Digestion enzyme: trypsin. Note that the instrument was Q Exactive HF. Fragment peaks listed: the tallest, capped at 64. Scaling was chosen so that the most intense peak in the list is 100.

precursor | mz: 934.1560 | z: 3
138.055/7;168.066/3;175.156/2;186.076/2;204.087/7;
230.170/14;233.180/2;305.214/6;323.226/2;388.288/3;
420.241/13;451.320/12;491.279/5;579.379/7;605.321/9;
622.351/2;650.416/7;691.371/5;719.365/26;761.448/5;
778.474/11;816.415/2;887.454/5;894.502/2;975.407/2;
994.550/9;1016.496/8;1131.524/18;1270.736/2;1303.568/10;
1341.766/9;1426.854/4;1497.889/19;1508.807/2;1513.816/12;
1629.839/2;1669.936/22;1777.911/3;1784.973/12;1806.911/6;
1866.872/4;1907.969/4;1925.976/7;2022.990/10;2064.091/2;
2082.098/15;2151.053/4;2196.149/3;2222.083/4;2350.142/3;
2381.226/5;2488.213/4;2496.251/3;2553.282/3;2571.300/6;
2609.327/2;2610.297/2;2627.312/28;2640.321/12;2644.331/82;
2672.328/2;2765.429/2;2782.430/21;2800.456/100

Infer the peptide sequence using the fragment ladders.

Precursor (3+) at m/z 934.1560: neutral mass 2799.446 Da.

In the y series, reading runs from the C-terminus and begins at water plus a proton (19.018):
y1 451.320: +432.302 = K(+304.21)
y2 579.379: +128.059 = Q
y3 650.416: +71.037 = A
y4 778.474: +128.058 = Q
y6 994.550: +216.076 = tentatively D + T, or E + S, order unknown
y7 1426.854: +432.304 = K(+304.21)
y8 1497.889: +71.035 = A
y10 1669.936: +172.047 = tentatively D + G, order unknown
y11 1784.973: +115.037 = D
y ion 2082.098: +297.125 = an open gap
y ion 2196.149: +114.051 = N
y ion 2381.226: +185.077 = tentatively A + N, or G + Q, order unknown
Step from the last y ion to MH+: 419.23 = D with the terminal +304.21

Beginning at a proton (1.007), read the b ions from the N-terminus:
b1 420.241: +419.234 = D with the terminal +304.21
b2 491.279: +71.038 = A
b3 605.321: +114.042 = N
b4 719.365: +114.044 = N
b5 816.415: +97.050 = P
b6 887.454: +71.039 = A
b7 1016.496: +129.042 = E
b8 1131.524: +115.028 = D
b10 1303.568: +172.044 = tentatively D + G, order unknown
b12 1806.911: +503.343 = tentatively A + K(+304.21), order unknown
b13 1907.969: +101.058 = T
b14 2022.990: +115.021 = D
b15 2151.053: +128.063 = Q
b16 2222.083: +71.030 = A
b17 2350.142: +128.059 = Q
End of the b ladder to MH+ - H2O: 432.30 = K(+304.21)

Sequence with mass gaps: [TMTpro]-DANNPAED<172.044>AK[TMTpro]TDQAQK[TMTpro].

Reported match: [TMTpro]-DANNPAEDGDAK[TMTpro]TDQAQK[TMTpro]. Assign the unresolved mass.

Gap 172.044 -> GD (172.048)
Calculated mass 2799.446 Da; observed 2799.446 Da.

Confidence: secure
Peak assignments:
m/z 305.214: intact tag
m/z 420.241: b1+
m/z 451.320: y1+
m/z 491.279: b2+
m/z 579.379: y2+
m/z 605.321: b3+
m/z 650.416: y3+
m/z 691.371: a4+
m/z 719.365: b4+
m/z 761.448: y4-NH3+
m/z 778.474: y4+
m/z 816.415: b5+
m/z 887.454: b6+
m/z 994.550: y6+
m/z 1016.496: b7+
m/z 1131.524: b8+
m/z 1303.568: b10+
m/z 1426.854: y7+
m/z 1497.889: y8+
m/z 1669.936: y10+
m/z 1784.973: y11+
m/z 1806.911: b12+
m/z 1907.969: b13+
m/z 2022.990: b14+
m/z 2064.091: y14-H2O+
m/z 2082.098: y14+
m/z 2151.053: b15+
m/z 2196.149: y15+
m/z 2222.083: b16+
m/z 2350.142: b17+
m/z 2381.226: y17+
m/z 2800.456: prec+